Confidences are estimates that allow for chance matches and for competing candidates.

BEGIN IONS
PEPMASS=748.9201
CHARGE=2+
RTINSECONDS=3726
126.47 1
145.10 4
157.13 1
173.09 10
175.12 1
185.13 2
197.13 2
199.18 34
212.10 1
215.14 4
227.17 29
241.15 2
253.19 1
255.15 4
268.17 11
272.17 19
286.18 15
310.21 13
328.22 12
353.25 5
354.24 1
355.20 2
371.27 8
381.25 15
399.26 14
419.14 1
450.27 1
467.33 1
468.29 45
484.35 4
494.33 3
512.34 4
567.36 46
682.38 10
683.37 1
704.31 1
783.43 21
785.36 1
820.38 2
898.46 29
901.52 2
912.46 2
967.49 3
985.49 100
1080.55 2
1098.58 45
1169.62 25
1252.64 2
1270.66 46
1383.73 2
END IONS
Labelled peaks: {"internal TA-CO": 145.10, "internal AL-CO": 157.13, "internal TA": 173.09, "y1+": 175.12, "internal AL": 185.13, "internal VP": 197.13, "a2+": 199.18, "internal LT": 215.14, "b2+": 227.17, "y2-NH3+": 255.15, "internal LTA-H2O": 268.17, "y2+": 272.17, "internal LTA": 286.18, "b3-H2O+": 310.21, "b3+": 328.22, "b4-H2O+": 381.25, "b4+": 399.26, "internal SDTD": 419.14, "y4+": 468.29, "a5+": 484.35, "b5-H2O+": 494.33, "b5+": 512.34, "y5+": 567.36, "y6+": 682.38, "y13-H2O++": 683.37, "y7+": 783.43, "y8+": 898.46, "b9-H2O+": 912.46, "y9-H2O+": 967.49, "y9+": 985.49, "y10+": 1098.58, "y11+": 1169.62, "y12+": 1270.66}
Shortlist:
1. ILTALSDTDVPVPR 99%
Chemical formula: C66H113N17O22 | Precursor mass error: +0.7 ppm | Intensity explained: 94% | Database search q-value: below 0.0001 | Source protein: Aminoglycoside phosphotransferase domain-containing protein (SMACR_00446, A0A8S8ZSL1) | Protein's organism: Sordaria macrospora | Precursor neutral mass: 1495.826 Da | Stretches of unproven order: P11-V12

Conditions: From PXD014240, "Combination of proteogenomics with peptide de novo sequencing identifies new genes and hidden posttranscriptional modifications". In terms of species, the sample is from Sordaria macrospora. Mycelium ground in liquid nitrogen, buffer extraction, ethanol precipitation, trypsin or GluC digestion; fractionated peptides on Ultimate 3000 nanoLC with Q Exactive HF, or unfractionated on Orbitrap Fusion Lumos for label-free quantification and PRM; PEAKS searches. Experimental condition: strain: R19027 (wild type); genotype: wild type; genome: PRJNA391581; material: mycelium; time: 7 days; medium: BMM liquid medium; method: trypsin digestion, pH 8. Digest: trypsin.